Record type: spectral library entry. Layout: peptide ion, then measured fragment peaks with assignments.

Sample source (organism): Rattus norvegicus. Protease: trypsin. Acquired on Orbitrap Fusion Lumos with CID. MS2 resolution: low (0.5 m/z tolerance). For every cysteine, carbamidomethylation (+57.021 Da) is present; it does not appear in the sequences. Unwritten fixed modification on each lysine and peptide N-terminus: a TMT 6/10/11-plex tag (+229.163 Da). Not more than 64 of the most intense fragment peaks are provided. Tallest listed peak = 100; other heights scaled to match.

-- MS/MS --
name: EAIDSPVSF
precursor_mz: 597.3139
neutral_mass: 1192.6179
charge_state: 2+
mz	Relative intensity	Ion
253.17	21.89	y2
376.29	4.48
412.71	4.43
421.68	8.22
439.96	3.36
440.95	4.41
449.23	20.02	y4
467.52	2.63
471.26	31.23
473.25	2.86
482.17	2.53
488.45	3.50
491.49	2.62
496.68	4.24
497.57	23.22
500.86	6.54
504.99	3.05
505.83	10.28
514.84	100.00
522.66	3.88
523.39	3.10
526.27	2.41
531.27	10.41
531.88	17.20
536.28	5.56	y5
540.64	6.48
543.37	9.41	b3
546.52	2.68
547.78	8.22
552.91	3.15
553.88	2.86
561.66	22.24
562.44	8.80
564.28	3.37
569.34	4.03
574.43	4.01
579.32	37.52
580.34	3.54
585.50	4.70
587.65	3.07
588.36	44.02	precursor-H2O++
651.19	3.75
658.31	6.87	b4
659.29	4.23
660.25	3.47
676.92	2.81
688.32	2.72
717.53	2.41
745.41	26.00	b5
822.42	2.55
823.44	2.89
824.33	2.39
842.98	2.89
843.60	3.32
879.44	4.97
880.40	9.95
881.43	8.39
941.54	59.86	b7
993.53	3.52
994.49	4.77
1010.58	3.53	b8-H2O
1027.60	3.14
1028.56	9.09	b8
1084.64	3.97
Confidence: confident

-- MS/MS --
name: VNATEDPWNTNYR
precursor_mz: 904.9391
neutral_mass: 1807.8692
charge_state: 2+
mz	Relative intensity	Ion
301.39	2.06	a1
329.27	3.55	b1
443.29	3.69	b2
514.25	2.25	b3
561.36	1.73
571.28	1.85
604.43	2.34
616.27	1.49
719.16	1.78
724.53	1.55
744.37	6.54	b5
745.40	3.34	b5 isotope
760.51	1.96
762.40	1.43
763.42	2.07
787.32	1.59
805.48	1.78
815.04	1.39
818.04	3.69
834.52	1.80
841.46	9.97	b6-H2O
842.46	3.19
843.54	1.50
852.16	1.81
858.12	1.83
859.43	100.00	b6
860.45	57.52	b6 isotope
861.40	1.47
869.84	1.39
873.23	2.51
874.00	11.54
877.19	2.62
883.38	5.62
884.38	4.53
887.62	5.09
888.62	3.71
889.67	1.40
890.69	2.31
893.05	1.94
896.74	13.24	precursor-NH3++
933.37	5.15	y7-NH3
934.28	5.05
950.46	85.64	y7
951.46	92.33
952.29	6.20
952.98	1.38
984.26	1.52
1041.25	4.01
1048.47	1.46
1065.50	2.77	y8
1066.52	3.39
1142.60	1.91	b8
1195.55	1.88
1278.46	1.56
1296.71	2.48
1367.69	2.39
1472.75	1.51
1480.74	2.07	y12
1481.74	6.16
1580.66	1.41
1651.70	2.58
1652.82	2.50
1653.70	2.43
1655.36	1.62
Confidence: confident

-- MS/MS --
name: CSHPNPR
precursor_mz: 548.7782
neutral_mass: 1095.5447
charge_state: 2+
mz	Relative intensity	Ion
175.15	5.80	y1
230.15	4.53
255.12	4.12	y2-NH3
272.18	6.90	y2
369.22	4.64	y3-NH3
390.20	10.65	b1
413.28	13.96	b5++
434.88	6.02
448.12	3.97
449.21	6.48	a2
461.27	7.15
466.33	5.10	y4-NH3
470.44	8.50
477.30	8.03	b2
481.09	3.99
483.27	19.25	y4
491.66	16.74
492.48	4.07
494.28	4.13
495.18	8.81
496.01	4.77
499.80	6.02
500.83	5.69
503.12	8.83
507.75	15.48
509.48	3.77
510.21	4.08
512.89	4.40
513.87	6.67
515.40	5.80
516.15	8.17
516.83	100.00
517.99	3.88
518.70	18.97
519.65	7.65
524.36	22.23
525.38	5.40
526.65	10.23
527.70	6.38
529.14	3.74
529.89	4.00
530.82	76.17
531.80	20.00
532.69	8.92
533.91	9.50
536.62	5.99
537.54	5.41
538.49	3.84
539.72	98.88	precursor-H2O++
540.40	25.49
542.79	8.82
566.87	7.57
584.30	6.70
586.29	3.96	a3
614.28	23.97	b3
620.32	6.35	y5
707.25	5.91	y6
728.51	3.67
825.38	19.35	b5
867.35	6.95
922.39	10.03	b6
938.39	8.00
939.45	14.45
940.44	13.51
Confidence: fairly confident

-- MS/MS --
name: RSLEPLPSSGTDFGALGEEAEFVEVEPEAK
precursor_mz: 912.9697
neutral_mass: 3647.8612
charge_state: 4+
mz	Relative intensity	Ion
337.30	28.88	y4++
358.27	4.18
376.16	7.99	y1
447.30	7.73	y2
463.43	24.57	b6++
576.20	3.73	y3
672.47	6.98
673.37	100.00	y4
674.41	50.05	y4 isotope
675.46	4.25
678.06	4.85	b11++
735.55	6.07	b12++
748.94	6.88
791.99	10.16
801.21	3.64
802.45	36.89	y5
803.44	17.31	y5 isotope
804.46	5.18
809.46	17.22
837.74	6.85
840.99	17.80
841.87	5.02
847.15	7.53
850.99	4.21
868.17	3.80	y13++
873.00	11.05	b15++
874.10	53.37
875.78	3.33
882.67	5.60
891.54	4.21
892.71	7.89
895.44	10.94
901.56	12.76	y6
902.46	5.23	y6 isotope
904.75	5.16
917.30	10.88
929.79	23.17	b16++
930.58	8.46
941.34	3.96
950.14	48.80
958.55	3.55
987.18	5.30
993.27	20.51
1023.09	7.38
1030.55	7.46	y7
1031.57	5.33	y7 isotope
1035.42	4.46
1087.34	6.73	b19++
1087.95	3.56
1092.68	3.50	b8-NH3
1119.57	4.06
1123.15	6.09
1187.11	14.94	b21++
1187.83	37.62
1188.64	5.30
1261.28	60.30
1262.89	3.51
1310.61	38.84	b23++
1311.36	21.46
1375.31	97.51
1376.29	10.68
1424.96	14.03
1489.16	36.67	b26++
1489.94	32.45
Confidence: confident

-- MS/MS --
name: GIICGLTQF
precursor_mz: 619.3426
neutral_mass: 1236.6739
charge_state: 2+
mz	Relative intensity	Ion
230.19	16.66
294.16	8.57	y2
376.31	14.66
395.13	16.86	y3
396.12	8.23
422.63	26.49
458.56	9.53
464.04	36.04
473.07	32.93
474.10	12.44
481.55	8.81
505.31	26.54
506.59	26.00
513.39	16.31	b3
514.39	7.97
527.67	15.12
528.45	18.37
529.38	8.65
530.58	9.83
534.38	7.64
537.17	33.23
549.44	11.86
554.12	11.71
563.34	66.80
568.05	8.46
570.40	14.65
575.39	28.69
576.05	27.12
581.66	13.71
584.29	16.26
587.16	20.97
591.30	11.74
592.30	9.21
593.21	9.23
596.78	8.86
601.61	15.50
602.36	8.47
605.89	14.43
607.85	11.93
610.78	100.00	precursor-H2O++
635.17	8.11
658.12	30.15
673.41	8.50	b4
675.91	9.53
726.22	9.93
730.45	8.67	b5
731.58	7.76
781.48	12.07
782.28	10.40
796.31	10.54
797.50	12.73
798.41	7.77
816.46	11.46
837.89	12.55
838.60	37.01	y7
843.53	37.67	b6
844.55	51.12
873.56	9.73
930.26	15.64
944.56	14.77	b7
945.59	21.29
976.62	15.45
1012.58	14.25
1125.78	7.62
Confidence: confident